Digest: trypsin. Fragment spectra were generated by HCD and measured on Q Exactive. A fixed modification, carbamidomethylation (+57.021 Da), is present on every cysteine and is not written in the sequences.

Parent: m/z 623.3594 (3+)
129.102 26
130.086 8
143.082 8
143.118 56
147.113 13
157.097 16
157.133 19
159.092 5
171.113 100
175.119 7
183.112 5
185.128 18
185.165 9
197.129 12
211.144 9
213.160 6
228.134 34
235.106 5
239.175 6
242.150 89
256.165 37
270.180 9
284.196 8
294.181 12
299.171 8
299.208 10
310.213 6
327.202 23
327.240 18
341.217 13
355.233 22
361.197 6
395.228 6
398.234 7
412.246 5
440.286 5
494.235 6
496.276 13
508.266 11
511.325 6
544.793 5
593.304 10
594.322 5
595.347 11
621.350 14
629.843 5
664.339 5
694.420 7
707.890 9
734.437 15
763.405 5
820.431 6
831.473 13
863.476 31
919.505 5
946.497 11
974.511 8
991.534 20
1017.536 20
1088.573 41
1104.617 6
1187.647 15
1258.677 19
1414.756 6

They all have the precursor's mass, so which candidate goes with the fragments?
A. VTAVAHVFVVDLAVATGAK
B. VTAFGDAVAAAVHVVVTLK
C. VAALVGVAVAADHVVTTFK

The answer is C, VAALVGVAVAADHVVTTFK.

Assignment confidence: confident
Ions assigned:
147.113 → y1 +K
294.181 → y2 +F
395.228 → y3 +T
496.276 → y4 +T
595.347 → y5 +V
831.473 → y7 +HV
946.497 → y8 +D
1017.536 → y9 +A
1088.573 → y10 +A
544.793 → y10²⁺
1187.647 → y11 +V
594.322 → y11²⁺
1258.677 → y12 +A
629.843 → y12²⁺
1414.756 → y14 +GV
707.890 → y14²⁺
171.113 → b2 +VA
242.150 → b3 +A
355.233 → b4 +L
511.325 → b6 +VG
129.102 → y1-H2O
130.086 → y1-NH3
143.118 → a2
327.240 → a4
143.082 → int(AA)
157.097 → int(VG)
157.133 → int(AL-CO)
185.128 → int(AL)
185.165 → int(LV-CO)
213.160 → int(LV)
228.134 → int(GVA)
256.165 → int(AAL)
270.180 → int(LVG)
284.196 → int(ALV)
327.202 → int(VGVA)
341.217 → int(ALVG)